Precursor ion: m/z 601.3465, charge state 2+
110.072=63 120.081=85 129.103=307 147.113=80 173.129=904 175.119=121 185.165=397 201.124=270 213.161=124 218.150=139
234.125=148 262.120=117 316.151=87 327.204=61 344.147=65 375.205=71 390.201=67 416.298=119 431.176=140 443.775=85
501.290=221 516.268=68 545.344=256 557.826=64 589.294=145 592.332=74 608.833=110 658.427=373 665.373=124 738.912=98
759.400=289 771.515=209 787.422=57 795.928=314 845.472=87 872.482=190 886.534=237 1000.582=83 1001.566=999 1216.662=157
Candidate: SIDDLIEKIR
Confidence: 0.99
Chemical formula: C52H92N14O18; Theoretical neutral mass: 1200.6714 Da; Precursor error: +5.9 ppm; Protein match: Molybdenum cofactor biosynthesis protein:MoeA N-terminal region, domain I and II:MoeA C-terminal, domain IV (MMP0545, Q6LZS8); Observed mass: 1200.678 Da; Order not shown by the fragments: K8-I9
Fragment annotation: 173.13 [a2], 175.12 [y1], 201.12 [b2], 316.15 [b3], 344.15 [int(IDD)], 416.30 [y3], 431.18 [b4], 443.78 [y7^2], 501.29 [y8^2], 545.34 [y4], 557.83 [y9^2], 592.33 [p-18^2], 658.43 [y5], 771.52 [y6], 886.53 [y7], 1001.57 [y8]
Further peaks fit a co-eluting peptide: LVNFLSEKLGIAQGDAK/3 at m/z 601.68, with 147.11 [y1], 213.16 [b2], 218.15 [y2], 327.20 [b3], 390.20 [y4], 589.29 [y6], 759.40 [y8], 872.48 [y9], 1000.58 [y10], 1216.66 [y12]

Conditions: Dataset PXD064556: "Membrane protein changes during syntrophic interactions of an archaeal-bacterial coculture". Organisms in this study: Nitratidesulfovibrio vulgaris str. Hildenborough and Methanococcus maripaludis S2. Experimental condition: treatment: monoculture; material: whole cells; medium: CCMA medium, anaerobic, 37 °C; time: stationary phase. Peptides were produced with trypsin as the protease. Instrument: Orbitrap Exploris 480 (fragmentation by HCD).